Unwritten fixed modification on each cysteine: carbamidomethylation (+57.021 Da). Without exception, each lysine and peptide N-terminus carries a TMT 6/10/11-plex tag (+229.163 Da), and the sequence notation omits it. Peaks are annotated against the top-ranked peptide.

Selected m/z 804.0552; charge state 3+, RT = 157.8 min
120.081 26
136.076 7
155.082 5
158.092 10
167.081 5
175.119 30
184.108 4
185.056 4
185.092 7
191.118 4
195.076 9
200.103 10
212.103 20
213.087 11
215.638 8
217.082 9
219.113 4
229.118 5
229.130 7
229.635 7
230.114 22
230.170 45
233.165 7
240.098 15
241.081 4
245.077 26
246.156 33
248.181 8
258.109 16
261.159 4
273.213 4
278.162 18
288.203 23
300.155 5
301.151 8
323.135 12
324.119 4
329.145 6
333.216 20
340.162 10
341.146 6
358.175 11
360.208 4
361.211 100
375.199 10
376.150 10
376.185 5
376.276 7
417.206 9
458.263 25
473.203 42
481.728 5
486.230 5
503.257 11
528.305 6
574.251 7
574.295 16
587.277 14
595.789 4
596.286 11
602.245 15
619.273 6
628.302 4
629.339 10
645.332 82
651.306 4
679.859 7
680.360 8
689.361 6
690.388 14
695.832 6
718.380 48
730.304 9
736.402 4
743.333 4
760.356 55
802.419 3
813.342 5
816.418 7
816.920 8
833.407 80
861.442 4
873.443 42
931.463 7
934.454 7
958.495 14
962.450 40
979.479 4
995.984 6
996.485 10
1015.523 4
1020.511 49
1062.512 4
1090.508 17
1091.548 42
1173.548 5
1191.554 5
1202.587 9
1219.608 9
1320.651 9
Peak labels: 175.119 y(1); 246.156 y(2); 375.199 y(3); 503.257 y(4); 574.295 y(5); 645.332 y(6); 760.356 y(7); 873.443 y(8); 1020.511 y(9); 1091.548 y(10); 1219.608 y(11); 1320.651 y(12); 361.211 b(1); 458.263 b(2); 718.380 b(4); 833.407 b(5); 962.450 b(6); 1090.508 b(7); 1191.554 b(8); 158.092 y(1)-NH3; 229.130 y(2)-NH3; 358.175 y(3)-NH3; 486.230 y(4)-NH3; 628.302 y(6)-NH3; 743.333 y(7)-NH3; 1202.587 y(11)-NH3; 1173.548 b(8)-H2O; 333.216 a(1); 690.388 a(4); 934.454 a(6); 1062.512 a(7); 191.118 AF-CO internal; 200.103 QA internal; 212.103 QT-H2O internal; 217.082 DE-CO internal; 219.113 AF internal; 229.118 ID internal; 230.114 QT internal; 233.165 FI-CO internal; 240.098 EQ-H2O internal; 245.077 DE internal; 258.109 EQ internal; 261.159 FI internal; 300.155 IDA internal; 301.151 TQA internal; 329.145 AQE internal; 376.150 PYD internal; 376.185 FID internal; 473.203 PPYD internal; 602.245 PPYDE internal; 730.304 PPYDEQ internal; 120.081 imm F; 136.076 imm Y; 230.170 cleaved tag
Interpretation: MPPYDEQTQAFIDAAQEAR
Estimated probability: 99%
Mods: only the fixed ones | Formula: C102[13C]4H161N26[15N]O35S | Calculated mass: 2409.1474 Da | Precursor mass error: -1.5 ppm | Bond coverage: 17 of 18 | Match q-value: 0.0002 | Source protein: Glucosidase 2 subunit beta (PRKCSH, P14314) | Position in protein: 356-374

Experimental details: The analysed material came from Homo sapiens. Sample details: material: lung tissue; clinical group: never-smoker lung adenocarcinoma without EGFR or ALK alteration; extract: tryptic peptides, high-pH reversed-phase fraction, global proteome; fraction: 3. Digestion was done with trypsin. The instrument in this experiment was Q Exactive; ions were fragmented by HCD.